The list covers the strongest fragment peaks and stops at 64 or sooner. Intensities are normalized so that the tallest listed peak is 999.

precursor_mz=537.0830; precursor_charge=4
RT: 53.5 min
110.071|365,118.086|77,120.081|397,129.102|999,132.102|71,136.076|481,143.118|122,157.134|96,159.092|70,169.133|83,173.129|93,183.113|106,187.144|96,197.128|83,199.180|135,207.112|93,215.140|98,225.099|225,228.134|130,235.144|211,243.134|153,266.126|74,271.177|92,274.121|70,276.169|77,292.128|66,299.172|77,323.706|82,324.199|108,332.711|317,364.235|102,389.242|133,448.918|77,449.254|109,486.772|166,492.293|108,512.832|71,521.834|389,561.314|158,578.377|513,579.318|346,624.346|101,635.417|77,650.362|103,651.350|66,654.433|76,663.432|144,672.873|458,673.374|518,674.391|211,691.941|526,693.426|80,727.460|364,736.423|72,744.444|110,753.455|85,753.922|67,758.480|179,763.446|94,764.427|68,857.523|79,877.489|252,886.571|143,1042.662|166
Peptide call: LIHQSLAGGIIGVKGAKIKEL
Confidence in the match: firm
Chemical formula: C98H173N27O26 | Precursor error: -0.8 ppm | Share of listed intensity explained: 38% | Backbone bonds with an ion: 12 of 20 | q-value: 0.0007 | Taxon: Homo sapiens | Precursor neutral mass: 2144.303 Da
Fragment annotation: 132.10 is y1+, 389.24 is y3+, 758.48 is y7+, 886.57 is y8+, 1042.66 is y10+, 521.83 is y10++, 578.38 is y11++, 663.43 is y13++, 691.94 is y14++, 727.46 is y15++, 364.24 is b3+, 492.29 is b4+, 763.45 is b7+, 877.49 is b9+, 243.13 is y2-H2O+, 512.83 is y10-H2O++, 561.31 is b5-H2O+, 199.18 is a2+, 228.13 is internal-GGI, 266.13 is internal-HQ, 299.17 is internal-LAGG, 110.07 is Imm-H

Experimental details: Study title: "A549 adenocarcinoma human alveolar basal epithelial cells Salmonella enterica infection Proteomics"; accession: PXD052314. Species listed for the study: Escherichia coli and Homo sapiens. Sample conditions: strain: A549; material: cells. Which protease was used? None; the peptides were measured undigested. The peptide ions were fragmented by HCD; the mass spectrometer was Orbitrap Exploris 480.